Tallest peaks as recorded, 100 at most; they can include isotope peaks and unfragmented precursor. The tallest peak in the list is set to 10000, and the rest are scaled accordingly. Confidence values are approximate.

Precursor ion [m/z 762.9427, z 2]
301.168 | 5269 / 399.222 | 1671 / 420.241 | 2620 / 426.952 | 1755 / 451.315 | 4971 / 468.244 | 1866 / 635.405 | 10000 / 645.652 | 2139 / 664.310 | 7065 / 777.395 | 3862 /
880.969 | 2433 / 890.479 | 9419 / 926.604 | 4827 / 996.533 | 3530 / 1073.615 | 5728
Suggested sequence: [TMTpro]-DEDLLPSK[TMTpro] (0.98)
PTMs: a TMTpro tag on the N-terminus and a TMTpro tag on K8
Formula: C55[13C]14H115N11[15N]4O22
Matched intensity: 56%
Precursor neutral mass: 1523.871 Da
Peaks accounted for: 420.241 -> b1, 451.315 -> y1, 635.405 -> y3, 664.310 -> b3, 777.395 -> b4, 890.479 -> b5

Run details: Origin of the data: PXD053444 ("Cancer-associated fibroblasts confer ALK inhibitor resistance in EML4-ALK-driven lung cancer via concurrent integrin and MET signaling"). Species of origin: Homo sapiens. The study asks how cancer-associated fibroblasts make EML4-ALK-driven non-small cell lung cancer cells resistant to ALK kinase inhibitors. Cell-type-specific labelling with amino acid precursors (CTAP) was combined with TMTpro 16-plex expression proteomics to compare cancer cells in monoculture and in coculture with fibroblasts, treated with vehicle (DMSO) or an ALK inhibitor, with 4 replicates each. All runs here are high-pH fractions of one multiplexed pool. Sample conditions: run type: fraction series; extract: whole proteome (no phospho-enrichment); tmt channels: vehicle (DMSO) or ALK inhibitor (AL1), monoculture or coculture with fibroblasts, 4 replicates each; fraction: 09. Proteins were proteolysed with trypsin. These spectra were measured on Q Exactive.